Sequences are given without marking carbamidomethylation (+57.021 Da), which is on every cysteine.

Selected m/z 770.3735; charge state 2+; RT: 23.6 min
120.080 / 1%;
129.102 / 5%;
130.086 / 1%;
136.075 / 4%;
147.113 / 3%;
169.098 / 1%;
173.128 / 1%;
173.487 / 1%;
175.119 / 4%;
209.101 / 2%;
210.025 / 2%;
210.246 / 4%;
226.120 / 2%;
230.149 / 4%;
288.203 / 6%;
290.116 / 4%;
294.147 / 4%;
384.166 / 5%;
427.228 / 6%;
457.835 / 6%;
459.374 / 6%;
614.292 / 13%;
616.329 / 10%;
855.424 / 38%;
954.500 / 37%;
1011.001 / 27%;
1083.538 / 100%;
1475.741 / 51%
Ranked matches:
* [Formyl]-SINRDQLVEYM[Oxidation]K [85%]
Mods: formylation on the N-terminus and oxidation on M11
Chemical formula: C65H106N18O23S
Monoisotopic mass: 1538.7399 Da
Explained intensity: 60%
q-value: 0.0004
Protein: mitochondrial processing peptidase (CHLRE_12g523850v5, A8J5P7)
Precursor neutral mass: 1538.732 Da
Labelled peaks: 147.113 [y1 +K]; 294.147 [y2 +M[Oxidation]]; 614.292 [b5]; 855.424 [b7 +QL]; 954.500 [b8 +V]; 1083.538 [b9 +E]; 129.102 [y1-H2O]; 130.086 [y1-NH3]; 230.149 [y2-CH4SO]; 136.075 [imm Y]

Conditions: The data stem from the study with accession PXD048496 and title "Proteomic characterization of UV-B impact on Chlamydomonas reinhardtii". Organism(s): Chlamydomonas reinhardtii. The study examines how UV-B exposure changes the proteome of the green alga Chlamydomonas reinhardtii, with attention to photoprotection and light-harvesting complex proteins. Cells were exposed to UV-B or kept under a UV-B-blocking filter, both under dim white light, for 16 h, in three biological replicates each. Cells disrupted with glass beads; membrane-enriched pellet solubilized in SDS/Laemmli, stacked in NuPAGE gel, in-gel trypsin digestion; nanoLC-MS/MS on a C18 column with 120-min gradient, Q Exactive HF, label-free. Sample details: material: cells, membrane-enriched pellet; treatment: control (UV-B blocked); time: 16 h; medium: High Salt Medium. Digestion enzyme: trypsin. For these measurements the instrument was Q Exactive HF.